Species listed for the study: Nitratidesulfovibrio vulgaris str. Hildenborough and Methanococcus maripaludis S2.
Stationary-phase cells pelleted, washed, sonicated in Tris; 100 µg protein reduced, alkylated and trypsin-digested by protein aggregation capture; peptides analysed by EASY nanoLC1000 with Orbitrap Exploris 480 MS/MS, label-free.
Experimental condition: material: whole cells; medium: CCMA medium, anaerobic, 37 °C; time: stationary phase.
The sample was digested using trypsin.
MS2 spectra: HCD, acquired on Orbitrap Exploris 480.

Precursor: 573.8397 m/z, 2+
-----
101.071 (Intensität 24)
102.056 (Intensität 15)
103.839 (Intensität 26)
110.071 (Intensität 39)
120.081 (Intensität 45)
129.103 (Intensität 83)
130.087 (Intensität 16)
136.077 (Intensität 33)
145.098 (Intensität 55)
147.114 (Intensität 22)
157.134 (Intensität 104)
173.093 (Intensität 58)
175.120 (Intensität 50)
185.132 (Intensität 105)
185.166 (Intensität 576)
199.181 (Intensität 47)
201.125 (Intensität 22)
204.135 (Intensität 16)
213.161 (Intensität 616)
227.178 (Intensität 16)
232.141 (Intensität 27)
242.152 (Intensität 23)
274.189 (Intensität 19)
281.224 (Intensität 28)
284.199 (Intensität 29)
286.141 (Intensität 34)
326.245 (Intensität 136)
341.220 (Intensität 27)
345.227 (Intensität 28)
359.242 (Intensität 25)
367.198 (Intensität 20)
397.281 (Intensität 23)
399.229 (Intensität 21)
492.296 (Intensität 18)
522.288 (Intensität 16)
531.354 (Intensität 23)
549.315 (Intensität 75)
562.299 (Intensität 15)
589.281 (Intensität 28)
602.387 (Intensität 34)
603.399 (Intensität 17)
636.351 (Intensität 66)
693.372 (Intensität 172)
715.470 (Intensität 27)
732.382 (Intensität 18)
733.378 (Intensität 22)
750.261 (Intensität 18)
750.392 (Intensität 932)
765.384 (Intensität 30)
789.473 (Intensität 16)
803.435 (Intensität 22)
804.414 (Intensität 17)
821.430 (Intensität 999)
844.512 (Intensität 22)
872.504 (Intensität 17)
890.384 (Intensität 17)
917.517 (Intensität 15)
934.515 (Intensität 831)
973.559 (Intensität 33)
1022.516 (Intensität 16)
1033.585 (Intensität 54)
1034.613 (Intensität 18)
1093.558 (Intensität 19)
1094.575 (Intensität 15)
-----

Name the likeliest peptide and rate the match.
1. IVIAGGSGFIGR	99%

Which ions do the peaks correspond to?
y1: 175.120
y2: 232.141
y3: 345.227
y4: 492.296
y5: 549.315
y6: 636.351
y7: 693.372
y8: 750.392
y9: 821.430
y10: 934.515
y11: 1033.585
b2: 213.161
b3: 326.245
b4: 397.281
y8-H2O: 732.382
a2: 185.166
int. IAG: 242.152
int. VIA: 284.199
int. VIAG: 341.220
F immonium: 120.081
Likely co-fragmented peptide: TAEELAAIVTK [z=2] - y1 147.114, b2 173.093, y5 531.354, y6 602.387, y7 715.470, y8 844.512, y9 973.559